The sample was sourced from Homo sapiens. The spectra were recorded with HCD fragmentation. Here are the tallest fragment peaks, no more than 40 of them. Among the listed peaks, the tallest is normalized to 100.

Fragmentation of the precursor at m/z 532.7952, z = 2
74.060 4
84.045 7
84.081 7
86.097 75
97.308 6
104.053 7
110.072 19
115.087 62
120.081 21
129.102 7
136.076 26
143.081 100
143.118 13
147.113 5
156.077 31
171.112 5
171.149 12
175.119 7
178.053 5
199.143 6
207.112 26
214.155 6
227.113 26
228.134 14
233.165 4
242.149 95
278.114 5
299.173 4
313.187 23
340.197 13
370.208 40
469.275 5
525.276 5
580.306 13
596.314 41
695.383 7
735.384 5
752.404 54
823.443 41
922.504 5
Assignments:
86.097	immonium L/I
110.072	immonium H
115.087	a1
143.081	b1
143.118	internal VA-CO
156.077	y1
171.112	internal VA
214.155	a2
227.113	y2
228.134	internal VAG
242.149	b2
299.173	internal NAL
313.187	b3
340.197	y3
370.208	b4
469.275	b5
525.276	y5
596.314	y6
695.383	y7
735.384	y8-NH3
752.404	y8
823.443	y9
922.504	y10
Assignment: [Carbamyl]-VVAGVANALAH
Probability: 0.99
Not ruled out: none
Calculated monoisotopic mass: 1063.5774 Da; Error: -1.5 ppm; Matched intensity: 81%; Cleavages seen: 9 of 10; Measured neutral mass: 1063.576 Da